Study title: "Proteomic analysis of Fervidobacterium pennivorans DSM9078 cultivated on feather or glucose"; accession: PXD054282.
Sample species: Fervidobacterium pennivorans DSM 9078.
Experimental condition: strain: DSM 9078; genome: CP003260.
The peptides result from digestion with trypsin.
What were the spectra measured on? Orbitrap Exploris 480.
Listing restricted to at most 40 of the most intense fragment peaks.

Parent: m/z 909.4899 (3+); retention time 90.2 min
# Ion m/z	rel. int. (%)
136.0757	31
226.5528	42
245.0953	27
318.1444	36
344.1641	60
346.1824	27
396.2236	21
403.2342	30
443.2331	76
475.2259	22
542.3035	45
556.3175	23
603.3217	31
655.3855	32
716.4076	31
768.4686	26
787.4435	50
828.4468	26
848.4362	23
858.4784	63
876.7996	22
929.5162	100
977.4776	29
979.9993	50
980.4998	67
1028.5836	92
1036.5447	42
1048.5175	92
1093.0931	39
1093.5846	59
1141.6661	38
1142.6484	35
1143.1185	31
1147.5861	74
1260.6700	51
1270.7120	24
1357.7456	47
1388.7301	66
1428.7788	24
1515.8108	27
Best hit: VPM(+15.99)VVLINNGSASASEIVAAALKENGR [99%]
PTMs: oxidation on M3; Molecular formula: C116H200N34O39S; Calculated mass: 2725.4433 Da; Matched intensity: 63%; Cleavages seen: 18 of 26; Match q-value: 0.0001; Protein: C-terminal processing peptidase (Ferpe_1946, H9UEQ2); Location: 285-311; Observed mass: 2725.448 Da; Stretches of unproven order: V1-M3, N8-A12, N25-R27
Fragment annotation: internal PM(+15.99) (245.10), b(3) (344.16), y(3) (346.18), b(4) (443.23), y(4) (475.23), b(5) (542.30), internal PM(+15.99)VVL (556.32), y(5) (603.32), b(6) (655.39), y(6) (716.41), b(7) (768.47), y(7) (787.44), y(17)-H2O++ (828.45), y(8) (858.48), y(9) (929.52), y(20)++ (980.00), y(20)++ iso1 (980.50), y(10) (1028.58), y(21)++ (1036.54), y(22)++ (1093.09), y(11) (1141.67), y(12) (1270.71), y(13) (1357.75), y(14) (1428.78), y(15) (1515.81)
Probable second peptide in the scan: YPGIQLVAEQVANFNR (2+), giving b(3) (318.14), y(7) (848.44), y(8) (977.48), y(9) (1048.52), y(10) (1147.59), y(11) (1260.67), y(12) (1388.73)